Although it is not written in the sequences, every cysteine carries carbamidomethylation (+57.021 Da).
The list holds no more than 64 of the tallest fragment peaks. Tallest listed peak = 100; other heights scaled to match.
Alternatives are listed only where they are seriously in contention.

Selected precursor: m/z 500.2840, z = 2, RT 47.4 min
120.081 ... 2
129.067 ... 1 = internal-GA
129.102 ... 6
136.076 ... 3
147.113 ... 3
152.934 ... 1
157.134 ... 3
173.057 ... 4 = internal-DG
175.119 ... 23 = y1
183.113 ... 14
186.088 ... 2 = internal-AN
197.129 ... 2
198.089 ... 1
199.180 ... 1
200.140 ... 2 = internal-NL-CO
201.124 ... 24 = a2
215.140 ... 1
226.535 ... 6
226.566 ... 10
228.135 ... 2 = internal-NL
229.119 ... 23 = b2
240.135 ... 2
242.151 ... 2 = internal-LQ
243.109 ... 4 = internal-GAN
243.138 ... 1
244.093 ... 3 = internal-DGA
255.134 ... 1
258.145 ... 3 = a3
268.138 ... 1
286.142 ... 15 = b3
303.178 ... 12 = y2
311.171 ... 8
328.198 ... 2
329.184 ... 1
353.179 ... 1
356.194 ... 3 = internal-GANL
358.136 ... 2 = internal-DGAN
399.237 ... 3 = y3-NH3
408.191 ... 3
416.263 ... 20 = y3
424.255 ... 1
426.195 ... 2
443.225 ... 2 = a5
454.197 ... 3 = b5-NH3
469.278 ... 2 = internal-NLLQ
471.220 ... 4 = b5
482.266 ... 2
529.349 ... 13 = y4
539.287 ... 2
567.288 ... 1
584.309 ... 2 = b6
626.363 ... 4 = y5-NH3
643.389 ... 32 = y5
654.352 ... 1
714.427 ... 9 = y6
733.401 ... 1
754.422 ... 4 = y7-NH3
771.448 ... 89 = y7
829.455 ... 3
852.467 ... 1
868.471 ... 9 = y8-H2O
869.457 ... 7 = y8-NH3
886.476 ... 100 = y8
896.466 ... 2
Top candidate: IDGANLLQR (prob. 99%)
Mods: none; Elemental formula: C42H74N14O14; Error: +2.6 ppm; Bond coverage: 8 of 8; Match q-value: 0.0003; Protein's organism: Fervidobacterium pennivorans; Observed mass: 998.553 Da; Residues whose order the peaks leave open: none

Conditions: The sample is from Fervidobacterium pennivorans DSM 9078. Sample conditions: strain: DSM 9078; genome: CP003260. Protein cleavage by trypsin. Which instrument? Orbitrap Exploris 480.